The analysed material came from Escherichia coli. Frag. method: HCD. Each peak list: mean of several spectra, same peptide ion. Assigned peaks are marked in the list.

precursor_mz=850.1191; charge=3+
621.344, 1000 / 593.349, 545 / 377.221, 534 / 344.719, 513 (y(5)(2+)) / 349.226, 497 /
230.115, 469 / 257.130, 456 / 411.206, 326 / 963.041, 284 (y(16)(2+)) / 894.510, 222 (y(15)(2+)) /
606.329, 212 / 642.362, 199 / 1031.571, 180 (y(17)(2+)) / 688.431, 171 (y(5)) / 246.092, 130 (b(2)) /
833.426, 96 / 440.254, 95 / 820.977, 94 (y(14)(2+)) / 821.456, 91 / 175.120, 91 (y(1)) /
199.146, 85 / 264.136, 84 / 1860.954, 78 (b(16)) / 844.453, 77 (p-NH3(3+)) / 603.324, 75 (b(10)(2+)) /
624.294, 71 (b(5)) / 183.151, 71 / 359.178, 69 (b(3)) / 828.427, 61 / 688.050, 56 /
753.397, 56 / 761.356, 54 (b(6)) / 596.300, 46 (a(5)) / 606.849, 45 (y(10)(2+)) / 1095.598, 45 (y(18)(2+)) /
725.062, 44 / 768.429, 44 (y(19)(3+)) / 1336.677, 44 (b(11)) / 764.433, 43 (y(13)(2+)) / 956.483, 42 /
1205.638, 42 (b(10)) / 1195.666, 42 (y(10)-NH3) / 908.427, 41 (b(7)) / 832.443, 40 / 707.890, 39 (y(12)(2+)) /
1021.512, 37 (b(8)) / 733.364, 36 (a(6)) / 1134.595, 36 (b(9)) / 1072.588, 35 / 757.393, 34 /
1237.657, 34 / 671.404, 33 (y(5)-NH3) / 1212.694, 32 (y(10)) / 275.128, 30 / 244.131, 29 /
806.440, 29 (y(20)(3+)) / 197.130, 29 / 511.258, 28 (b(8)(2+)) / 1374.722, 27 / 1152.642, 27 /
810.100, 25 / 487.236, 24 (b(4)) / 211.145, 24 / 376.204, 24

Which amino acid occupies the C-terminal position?
Arginine (R).

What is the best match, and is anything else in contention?
MNLQHHFLIAMPALQDPIFRR
Confidence in the match: 0.99